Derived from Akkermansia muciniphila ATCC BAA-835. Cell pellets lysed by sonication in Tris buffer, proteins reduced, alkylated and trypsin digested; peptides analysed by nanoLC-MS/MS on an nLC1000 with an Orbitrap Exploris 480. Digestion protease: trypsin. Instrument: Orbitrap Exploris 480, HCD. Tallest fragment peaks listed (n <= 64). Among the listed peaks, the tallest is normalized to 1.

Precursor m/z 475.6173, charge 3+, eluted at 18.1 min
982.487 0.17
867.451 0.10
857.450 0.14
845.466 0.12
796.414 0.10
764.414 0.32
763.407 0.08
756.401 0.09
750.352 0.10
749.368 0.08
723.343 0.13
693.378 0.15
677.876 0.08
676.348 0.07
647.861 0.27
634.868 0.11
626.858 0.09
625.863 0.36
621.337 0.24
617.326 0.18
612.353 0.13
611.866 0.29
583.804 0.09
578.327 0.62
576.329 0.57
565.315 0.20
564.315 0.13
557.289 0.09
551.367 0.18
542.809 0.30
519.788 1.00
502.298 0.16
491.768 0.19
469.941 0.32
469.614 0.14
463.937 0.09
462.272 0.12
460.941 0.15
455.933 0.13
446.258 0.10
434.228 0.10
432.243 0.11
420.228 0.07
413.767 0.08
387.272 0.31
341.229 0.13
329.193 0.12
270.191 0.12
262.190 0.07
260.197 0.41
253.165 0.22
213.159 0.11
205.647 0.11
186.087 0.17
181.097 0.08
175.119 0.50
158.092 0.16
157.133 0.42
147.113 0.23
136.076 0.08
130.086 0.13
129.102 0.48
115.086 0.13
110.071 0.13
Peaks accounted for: 175.12 y1 +R | 387.27 y3 +LV | 502.30 y4 +D | 617.33 y5 +D | 542.81 y9 2+ | 578.33 y10 2+ +A | 270.19 b2 +LR | 341.23 b3 +A | 551.37 b5 +PI | 462.27 b8 2+ +TRD | 519.79 b9 2+ +D | 576.33 b10 2+ +L | 625.86 b11 2+ +V | 158.09 y1-NH3 | 756.40 y6-NH3 | 857.45 y7-NH3 | 647.86 y11-NH3 2+ | 253.17 b2-NH3 | 469.61 precursor-H2O 3+ | 469.94 precursor-NH3 3+ | 213.16 internal LV
Best match: LRAPITRDDLVR (prob. 0.99)
Modified residues: none; Calculated mass: 1423.8259 Da; Mass error: +2.9 ppm; Bonds covered: 8 of 11; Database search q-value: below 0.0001; Protein match: DNA topoisomerase (ATP-hydrolyzing) (Amuc_0128, B2ULS8); Protein positions: 378-389; Precursor neutral mass: 1423.830 Da; Order taken from the database: L1-R2, P4-I5, T6-R7
Probable second peptide in the scan: ALKMHGGTALADLK [z=3] - 147.11 y1 | 260.20 y2 | 446.26 y4 | 796.41 b8 | 845.47 y9 | 867.45 b9